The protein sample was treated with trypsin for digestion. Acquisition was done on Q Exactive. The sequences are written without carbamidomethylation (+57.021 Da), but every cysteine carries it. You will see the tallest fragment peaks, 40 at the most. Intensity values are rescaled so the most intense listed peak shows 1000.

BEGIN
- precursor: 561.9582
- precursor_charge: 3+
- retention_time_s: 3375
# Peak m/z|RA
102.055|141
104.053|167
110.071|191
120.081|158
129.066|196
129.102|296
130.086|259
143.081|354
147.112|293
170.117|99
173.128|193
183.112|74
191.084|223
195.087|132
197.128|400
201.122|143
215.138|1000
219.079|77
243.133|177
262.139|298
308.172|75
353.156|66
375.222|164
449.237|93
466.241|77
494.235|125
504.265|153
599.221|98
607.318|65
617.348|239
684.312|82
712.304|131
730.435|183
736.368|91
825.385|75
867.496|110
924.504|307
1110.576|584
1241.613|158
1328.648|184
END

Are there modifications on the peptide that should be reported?
No.

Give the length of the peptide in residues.
The peptide has 15 residues.

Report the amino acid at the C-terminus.
Lysine (K)

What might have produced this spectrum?
1. EILSMGEGHIIELDK, 99%

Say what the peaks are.
102.055: a1, 104.053: imm M, 110.071: imm H, 129.102: y1-H2O, 130.086: y1-NH3, 147.112: y1, 173.128: int(LS-CO), 183.112: int(LS-H2O), 191.084: int(SM-CO), 195.087: int(GH), 201.122: int(LS), 215.138: a2, 219.079: int(SM), 243.133: b2, 262.139: y2, 308.172: int(GHI), 375.222: y3, 504.265: y4, 617.348: y5, 730.435: y6, 867.496: y7, 924.504: y8, 1110.576: y10, 1241.613: y11, 1328.648: y12